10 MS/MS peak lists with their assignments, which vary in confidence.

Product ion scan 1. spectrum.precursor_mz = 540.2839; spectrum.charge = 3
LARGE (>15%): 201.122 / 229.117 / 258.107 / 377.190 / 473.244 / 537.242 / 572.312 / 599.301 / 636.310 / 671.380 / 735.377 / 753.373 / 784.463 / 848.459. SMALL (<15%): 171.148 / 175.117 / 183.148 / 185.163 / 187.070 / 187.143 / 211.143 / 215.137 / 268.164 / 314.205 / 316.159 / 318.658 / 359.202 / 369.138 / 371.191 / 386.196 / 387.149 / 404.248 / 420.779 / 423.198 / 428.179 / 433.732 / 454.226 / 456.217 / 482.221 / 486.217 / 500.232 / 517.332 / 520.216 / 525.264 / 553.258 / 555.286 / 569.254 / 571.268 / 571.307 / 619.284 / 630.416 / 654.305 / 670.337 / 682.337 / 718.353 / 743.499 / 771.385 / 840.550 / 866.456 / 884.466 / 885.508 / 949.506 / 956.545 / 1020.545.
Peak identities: 175.117 y1 +R; 423.198 y3 +TM[Oxidation]; 537.242 y4 +N; 636.310 y5 +V; 318.658 y5²⁺; 735.377 y6 +V; 848.459 y7 +L; 949.506 y8 +T; 1020.545 y9 +A; 229.117 b2 +VE; 486.217 b5 +GEA; 599.301 b6 +L; 670.337 b7 +A; 771.385 b8 +T; 884.466 b9 +L; 359.202 y3-CH4SO; 473.244 y4-CH4SO; 520.216 y4-NH3; 572.312 y5-CH4SO; 619.284 y5-NH3; 671.380 y6-CH4SO; 718.353 y6-NH3; 784.463 y7-CH4SO; 885.508 y8-CH4SO; 956.545 y9-CH4SO; 753.373 b8-H2O; 866.456 b9-H2O; 201.122 a2; 571.307 a6; 187.070 int. EG; 187.143 int. TL-CO; 215.137 int. TL; 258.107 int. GEA; 314.205 int. TLV; 371.191 int. GEAL; 387.149 int. EGEA
Plausible peptides:
1. VEGEALATLVVNTM[Oxidation]R [high]
Precursor error: -6.0 ppm | Cleavages seen: 10 of 14 | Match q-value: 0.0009 | Observed mass: 1617.830 Da

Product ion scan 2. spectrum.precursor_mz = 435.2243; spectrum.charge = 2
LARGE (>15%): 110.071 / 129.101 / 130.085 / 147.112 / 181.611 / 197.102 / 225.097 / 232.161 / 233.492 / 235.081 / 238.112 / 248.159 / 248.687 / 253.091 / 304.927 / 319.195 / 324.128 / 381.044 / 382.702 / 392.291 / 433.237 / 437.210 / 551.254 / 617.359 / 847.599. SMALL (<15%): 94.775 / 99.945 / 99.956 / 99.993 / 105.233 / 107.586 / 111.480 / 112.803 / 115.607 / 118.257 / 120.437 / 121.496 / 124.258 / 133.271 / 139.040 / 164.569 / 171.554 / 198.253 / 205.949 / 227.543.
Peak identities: 147.112 y1 +K; 248.159 y2 +T; 319.195 y3 +A; 433.237 y4 +N; 617.359 y6 +AL; 253.091 b2 +[Formyl]-SH; 324.128 b3 +A; 437.210 b4 +L; 551.254 b5 +N; 129.101 y1-H2O; 130.085 y1-NH3; 235.081 b2-H2O; 225.097 a2; 110.071 imm(H)
Plausible peptides:
1. [Formyl]-SHALNATK [fairly high]
Precursor error: -7.2 ppm | Cleavages seen: 6 of 7 | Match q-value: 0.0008 | Observed mass: 868.434 Da

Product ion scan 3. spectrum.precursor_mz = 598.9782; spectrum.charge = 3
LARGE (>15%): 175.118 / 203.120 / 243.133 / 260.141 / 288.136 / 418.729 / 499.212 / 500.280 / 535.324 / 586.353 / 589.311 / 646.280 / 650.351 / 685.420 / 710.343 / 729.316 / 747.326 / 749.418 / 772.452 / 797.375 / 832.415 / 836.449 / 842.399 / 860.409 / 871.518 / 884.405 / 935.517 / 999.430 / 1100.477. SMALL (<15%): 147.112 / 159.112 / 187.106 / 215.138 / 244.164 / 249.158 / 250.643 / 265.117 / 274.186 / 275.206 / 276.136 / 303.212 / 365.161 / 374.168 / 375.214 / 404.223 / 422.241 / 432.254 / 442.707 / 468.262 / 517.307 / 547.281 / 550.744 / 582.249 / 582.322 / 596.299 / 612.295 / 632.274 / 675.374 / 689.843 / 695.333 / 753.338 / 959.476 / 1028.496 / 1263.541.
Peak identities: 147.112 y1 +K; 275.206 y2 +K; 422.241 y3 +M[Oxidation]; 535.324 y4 +L; 650.351 y5 +D; 749.418 y6 +V; 375.214 y6²⁺; 836.449 y7 +S; 418.729 y7²⁺; 935.517 y8 +V; 468.262 y8²⁺; 499.212 b5; 646.280 b6 +F; 747.326 b7 +T; 374.168 b7²⁺; 860.409 b8 +L; 959.476 b9 +V; 586.353 y5-CH4SO; 685.420 y6-CH4SO; 772.452 y7-CH4SO; 871.518 y8-CH4SO; 729.316 b7-H2O; 365.161 b7-H2O²⁺; 842.399 b8-H2O; 1028.496 b10-H2O; 832.415 a8; 159.112 int. VS-CO; 187.106 int. VS; 215.138 int. TL; 276.136 int. M[Oxidation]K
Plausible peptides:
1. [Glu->pyro-Glu]-ESGKDFTLVSVDLM[Oxidation]KK [medium]
Observed mass: 1793.913 Da

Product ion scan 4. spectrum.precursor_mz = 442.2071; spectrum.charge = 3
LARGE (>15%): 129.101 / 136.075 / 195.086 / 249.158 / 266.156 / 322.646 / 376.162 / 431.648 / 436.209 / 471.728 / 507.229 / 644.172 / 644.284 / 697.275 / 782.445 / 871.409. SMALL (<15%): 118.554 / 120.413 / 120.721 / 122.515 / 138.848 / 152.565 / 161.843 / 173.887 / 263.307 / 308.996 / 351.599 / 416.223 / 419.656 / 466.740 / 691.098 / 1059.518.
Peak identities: 507.229 y3 +NW[Dioxidation]R; 644.284 y4 +H; 322.646 y4²⁺; 871.409 y7 +GGI; 436.209 y7²⁺; 471.728 y8²⁺ +A; 376.162 y2-NH3
Plausible peptides:
1. STGHAGGIHNW[Dioxidation]R [low]
Observed mass: 1323.599 Da

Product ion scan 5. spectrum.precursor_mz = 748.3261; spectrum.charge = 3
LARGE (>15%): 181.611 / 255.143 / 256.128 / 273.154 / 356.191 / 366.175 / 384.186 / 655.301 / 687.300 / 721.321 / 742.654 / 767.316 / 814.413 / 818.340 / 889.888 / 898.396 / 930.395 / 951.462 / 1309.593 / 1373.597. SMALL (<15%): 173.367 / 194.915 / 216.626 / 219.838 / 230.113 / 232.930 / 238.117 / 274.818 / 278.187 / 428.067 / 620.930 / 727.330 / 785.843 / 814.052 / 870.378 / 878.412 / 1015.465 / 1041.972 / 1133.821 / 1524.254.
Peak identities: 878.412 y8; 1015.465 y9 +H; 1373.597 y12 +PTC[Carbamidomethyl]; 687.300 y12²⁺; 767.316 y13²⁺ +C[Carbamidomethyl]; 930.395 y16²⁺ +PQT; 256.128 b3 +PGT; 384.186 b4 +Q; 870.378 b8; 814.413 y8-CH4SO; 1309.593 y12-CH4SO; 655.301 y12-CH4SO²⁺; 898.396 y16-CH4SO²⁺; 238.117 b3-H2O; 366.175 b4-H2O; 356.191 a4; 742.654 precursor-NH3³⁺
Plausible peptides:
1. PGTQPQTC[Carbamidomethyl]PTC[Carbamidomethyl]HGSGQVQM[Oxidation]R [fairly high]
Precursor error: -5.0 ppm | Cleavages seen: 6 of 19 | Observed mass: 2241.956 Da

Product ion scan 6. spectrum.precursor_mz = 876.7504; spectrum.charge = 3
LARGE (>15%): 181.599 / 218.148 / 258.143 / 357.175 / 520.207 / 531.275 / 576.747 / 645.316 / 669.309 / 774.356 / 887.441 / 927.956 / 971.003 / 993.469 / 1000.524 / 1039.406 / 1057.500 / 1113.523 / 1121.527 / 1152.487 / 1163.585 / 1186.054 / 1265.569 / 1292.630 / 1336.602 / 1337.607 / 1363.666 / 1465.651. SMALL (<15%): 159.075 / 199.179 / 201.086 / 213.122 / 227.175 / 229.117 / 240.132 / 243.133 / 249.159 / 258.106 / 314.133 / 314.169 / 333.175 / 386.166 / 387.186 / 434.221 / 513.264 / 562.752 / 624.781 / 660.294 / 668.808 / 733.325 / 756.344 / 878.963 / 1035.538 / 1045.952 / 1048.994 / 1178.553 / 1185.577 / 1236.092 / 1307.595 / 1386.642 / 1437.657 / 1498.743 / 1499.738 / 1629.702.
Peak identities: 218.148 y2 +AK; 333.175 y3 +D; 434.221 y4 +T; 531.275 y5 +P; 645.316 y6 +N; 774.356 y7 +E; 887.441 y8 +L; 1000.524 y9 +L; 1163.585 y10 +Y; 1292.630 y11 +E; 1363.666 y12 +A; 927.956 y16²⁺; 993.469 y17²⁺ +M; 1057.500 y18²⁺ +Q; 1121.527 y19²⁺ +Q; 1186.054 y20²⁺ +E; 159.075 b2 +SA; 258.143 b3 +V; 387.186 b4 +E; 1039.406 b9; 1152.487 b10 +L; 1265.569 b11 +L; 1336.602 b12 +A; 1465.651 b13 +E; 513.264 y5-H2O; 1048.994 y18-NH3²⁺; 240.132 b3-H2O; 1437.657 a13; 199.179 int. LL-CO; 201.086 int. AE; 227.175 int. LL; 229.117 int. VE; 243.133 int. LE; 258.106 int. EQ; 314.133 int. PTD; 314.169 int. LAE; 357.175 int. VEQ; 386.166 int. EQQ; 1337.607 b12 iso1
Plausible peptides:
1. SAVEQQMNELLAEYLLENPTDAK with a sodium ion in place of a proton (+21.982 Da); the site is not settled [fairly high]
Observed mass: 2627.229 Da

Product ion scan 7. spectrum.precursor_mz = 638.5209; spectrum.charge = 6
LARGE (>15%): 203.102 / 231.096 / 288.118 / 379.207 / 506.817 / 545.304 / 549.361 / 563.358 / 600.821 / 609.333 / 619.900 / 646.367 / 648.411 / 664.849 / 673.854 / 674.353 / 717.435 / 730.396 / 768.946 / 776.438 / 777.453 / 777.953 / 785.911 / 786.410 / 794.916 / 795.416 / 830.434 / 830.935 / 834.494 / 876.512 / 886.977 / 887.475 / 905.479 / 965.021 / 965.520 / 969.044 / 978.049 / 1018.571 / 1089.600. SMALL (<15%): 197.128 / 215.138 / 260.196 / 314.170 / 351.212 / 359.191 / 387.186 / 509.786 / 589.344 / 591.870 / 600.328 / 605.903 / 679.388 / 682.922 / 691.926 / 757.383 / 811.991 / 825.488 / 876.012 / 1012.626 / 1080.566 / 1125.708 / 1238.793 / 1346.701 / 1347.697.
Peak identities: 260.196 y2 +IK; 776.438 y6; 905.479 y7 +E; 1018.571 y8 +L; 509.786 y8²⁺; 1089.600 y9 +A; 545.304 y9²⁺; 609.333 y10²⁺ +Q; 1346.701 y11 +E; 673.854 y11²⁺; 730.396 y12²⁺ +I; 794.916 y13²⁺ +E; 830.434 y14²⁺ +A; 886.977 y15²⁺ +L; 965.021 y17²⁺ +GV; 379.207 b4; 589.344 b6 +PL; 717.435 b7 +K; 1012.626 b10 +PVV; 506.817 b10²⁺; 1125.708 b11 +L; 563.358 b11²⁺; 1238.793 b12 +L; 619.900 b12²⁺; 648.411 b13²⁺ +G; 691.926 b14²⁺ +S; 777.953 b16²⁺ +N[Deamidated]G; 834.494 b17²⁺ +L; 978.049 b20²⁺ +TEG; 887.475 y7-H2O; 600.328 y10-H2O²⁺; 600.821 y10-NH3²⁺; 664.849 y11-H2O²⁺; 785.911 y13-H2O²⁺; 786.410 y13-NH3²⁺; 682.922 b14-H2O²⁺; 768.946 b16-H2O²⁺; 825.488 b17-H2O²⁺; 876.012 b18-H2O²⁺; 969.044 b20-H2O²⁺; 351.212 a4; 197.128 int. PV; 203.102 int. TE-CO; 215.138 int. LT; 231.096 int. TE; 288.118 int. TEG; 314.170 int. LAE; 387.186 int. N[Deamidated]GLT; 674.353 y11²⁺ iso1; 795.416 y13²⁺ iso1; 830.935 y14²⁺ iso1; 876.512 b18-H2O²⁺ iso1; 965.520 y17²⁺ iso1; 1347.697 y11 iso1
Plausible peptides:
1. GLAHPLKPVVLLGSN[Deamidated]GLTEGVLAEIEQALEHHELIK [fairly high]
Precursor error: -5.8 ppm | Cleavages seen: 23 of 35 | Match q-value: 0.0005 | Observed mass: 3825.082 Da

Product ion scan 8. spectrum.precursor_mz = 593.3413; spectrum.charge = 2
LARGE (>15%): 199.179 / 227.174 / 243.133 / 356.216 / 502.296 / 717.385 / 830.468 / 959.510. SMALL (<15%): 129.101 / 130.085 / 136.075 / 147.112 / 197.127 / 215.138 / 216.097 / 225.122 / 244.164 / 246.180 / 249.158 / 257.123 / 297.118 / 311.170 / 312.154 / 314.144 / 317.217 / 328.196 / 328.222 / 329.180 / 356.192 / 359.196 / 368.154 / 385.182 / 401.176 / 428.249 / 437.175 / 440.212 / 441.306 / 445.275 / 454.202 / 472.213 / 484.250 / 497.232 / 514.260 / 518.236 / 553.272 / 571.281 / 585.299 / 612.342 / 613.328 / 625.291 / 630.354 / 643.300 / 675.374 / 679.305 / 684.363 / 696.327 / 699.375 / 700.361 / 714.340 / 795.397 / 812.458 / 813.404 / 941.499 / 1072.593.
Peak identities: 147.112 y1 +K; 246.180 y2 +V; 317.217 y3 +A; 445.275 y4 +Q; 502.296 y5 +G; 630.354 y6 +Q; 717.385 y7 +S; 359.196 y7²⁺; 830.468 y8 +L; 959.510 y9 +Q[Deamidated]; 1072.593 y10 +L; 227.174 b2 +LL; 356.216 b3 +Q[Deamidated]; 129.101 y1-H2O; 130.085 y1-NH3; 428.249 y4-NH3; 613.328 y6-NH3; 699.375 y7-H2O; 700.361 y7-NH3; 812.458 y8-H2O; 941.499 y9-H2O; 199.179 a2; 328.222 a3; 215.138 int. LQ[Deamidated]-CO; 216.097 int. SQ; 243.133 int. LQ[Deamidated]; 257.123 int. GQA; 311.170 int. LSQ-H2O; 314.144 int. QGQ; 329.180 int. LSQ; 356.192 int. GQAV; 385.182 int. QGQA; 401.176 int. SQGQ
Plausible peptides:
1. LLQ[Deamidated]LSQGQAVK [high]
Precursor error: -7.1 ppm | Cleavages seen: 10 of 10 | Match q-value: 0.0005 | Observed mass: 1184.668 Da

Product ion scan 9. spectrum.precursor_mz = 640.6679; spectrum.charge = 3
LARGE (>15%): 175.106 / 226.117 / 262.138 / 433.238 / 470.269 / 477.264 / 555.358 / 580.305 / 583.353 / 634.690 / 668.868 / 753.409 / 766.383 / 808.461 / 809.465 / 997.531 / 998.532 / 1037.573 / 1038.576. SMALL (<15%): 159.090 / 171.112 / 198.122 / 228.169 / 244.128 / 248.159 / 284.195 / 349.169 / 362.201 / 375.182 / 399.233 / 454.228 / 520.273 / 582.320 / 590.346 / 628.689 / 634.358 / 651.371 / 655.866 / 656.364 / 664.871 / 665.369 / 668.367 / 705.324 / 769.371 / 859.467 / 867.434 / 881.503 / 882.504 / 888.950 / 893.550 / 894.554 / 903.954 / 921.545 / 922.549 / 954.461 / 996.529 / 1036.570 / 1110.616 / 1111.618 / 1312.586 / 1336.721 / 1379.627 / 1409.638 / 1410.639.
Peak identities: none made
Plausible peptides: unknown
Observed mass: 1918.982 Da

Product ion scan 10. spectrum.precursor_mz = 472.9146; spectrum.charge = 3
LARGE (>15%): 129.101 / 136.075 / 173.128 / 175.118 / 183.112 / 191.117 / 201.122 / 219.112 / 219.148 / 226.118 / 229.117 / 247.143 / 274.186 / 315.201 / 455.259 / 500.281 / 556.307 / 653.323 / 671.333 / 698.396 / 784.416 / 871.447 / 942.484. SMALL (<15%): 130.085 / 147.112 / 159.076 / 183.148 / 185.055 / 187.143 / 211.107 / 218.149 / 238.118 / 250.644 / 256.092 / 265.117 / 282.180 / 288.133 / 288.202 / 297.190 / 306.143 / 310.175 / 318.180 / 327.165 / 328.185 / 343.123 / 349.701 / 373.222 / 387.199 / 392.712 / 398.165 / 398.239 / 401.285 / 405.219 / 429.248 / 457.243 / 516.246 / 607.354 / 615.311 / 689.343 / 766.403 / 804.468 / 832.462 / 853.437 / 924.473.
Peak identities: 147.112 y1 +K; 218.149 y2 +A; 315.201 y3 +P; 398.239 y4 +T[Dehydrated]; 455.259 y5 +G; 556.307 y6 +T; 671.333 y7 +D; 784.416 y8 +I; 392.712 y8²⁺; 871.447 y9 +S; 942.484 y10 +A; 229.117 b2 +EV; 328.185 b3 +V; 129.101 y1-H2O; 130.085 y1-NH3; 297.190 y3-H2O; 653.323 y7-H2O; 327.165 y7-H2O²⁺; 766.403 y8-H2O; 853.437 y9-H2O; 924.473 y10-H2O; 211.107 b2-H2O; 310.175 b3-H2O; 457.243 b4-H2O; 615.311 b6-H2O; 201.122 a2; 159.076 int. AS; 191.117 int. FA-CO; 219.112 int. FA; 219.148 int. VF-CO; 238.118 int. GT[Dehydrated]P; 247.143 int. VF; 288.133 int. FAS-H2O; 306.143 int. FAS; 318.180 int. VFA
Plausible peptides:
1. EVVFASIDTGT[Dehydrated]PAK [fairly high]
Precursor error: -5.4 ppm | Cleavages seen: 12 of 13 | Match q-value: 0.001 | Observed mass: 1415.722 Da

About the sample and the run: Proteolysis was carried out with trypsin. The mass spectrometer used was Orbitrap Fusion Lumos, with HCD as the fragmentation method.